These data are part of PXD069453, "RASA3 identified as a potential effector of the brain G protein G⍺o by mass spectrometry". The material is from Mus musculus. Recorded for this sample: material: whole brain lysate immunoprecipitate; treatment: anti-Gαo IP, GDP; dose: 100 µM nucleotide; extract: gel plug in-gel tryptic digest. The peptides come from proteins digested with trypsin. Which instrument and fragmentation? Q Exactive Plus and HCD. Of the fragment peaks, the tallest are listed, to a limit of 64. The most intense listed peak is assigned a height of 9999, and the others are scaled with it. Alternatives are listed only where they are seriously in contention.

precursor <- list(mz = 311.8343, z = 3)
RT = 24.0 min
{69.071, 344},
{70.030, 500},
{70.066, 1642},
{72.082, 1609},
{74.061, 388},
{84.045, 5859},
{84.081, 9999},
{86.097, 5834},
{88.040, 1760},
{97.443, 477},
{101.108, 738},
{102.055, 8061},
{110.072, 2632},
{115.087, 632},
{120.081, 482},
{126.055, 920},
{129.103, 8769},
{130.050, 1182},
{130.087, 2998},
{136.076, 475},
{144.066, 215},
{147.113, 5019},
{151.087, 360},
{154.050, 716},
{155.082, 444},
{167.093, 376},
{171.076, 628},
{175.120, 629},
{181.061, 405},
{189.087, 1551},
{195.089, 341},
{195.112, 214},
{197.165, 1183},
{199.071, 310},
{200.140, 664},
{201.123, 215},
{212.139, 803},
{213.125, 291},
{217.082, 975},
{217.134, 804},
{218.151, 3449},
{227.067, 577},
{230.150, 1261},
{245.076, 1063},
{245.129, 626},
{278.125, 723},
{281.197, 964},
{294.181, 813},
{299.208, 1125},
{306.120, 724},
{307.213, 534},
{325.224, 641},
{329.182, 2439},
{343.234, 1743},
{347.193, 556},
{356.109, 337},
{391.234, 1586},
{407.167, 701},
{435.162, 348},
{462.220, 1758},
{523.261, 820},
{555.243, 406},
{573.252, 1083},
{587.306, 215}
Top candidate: KTLEDEAK [very strong]
PTMs: none
Calculated mass: 932.4815 Da
Matched intensity: 67%
Backbone bonds with an ion: 6 of 7
Species: Mus musculus
Precursor neutral mass: 932.481 Da
Residues whose order the peaks leave open: K1-T2
Ion assignments: y1 (147.113), y1^2 (74.061), y2 (218.151), y3 (347.193), y4 (462.220), b2 (230.150), b3 (343.234), b5 (587.306), y1-H2O (129.103), y1-NH3 (130.087), y2-H2O (200.140), y2-NH3 (201.123), y3-H2O (329.182), y5-H2O (573.252), b2-H2O (212.139), b2-NH3 (213.125), b3-H2O (325.224), a1 (101.108), imm E-H2O (84.045), imm K-NH3 (84.081), imm L/I (86.097), imm D (88.040), imm E (102.055)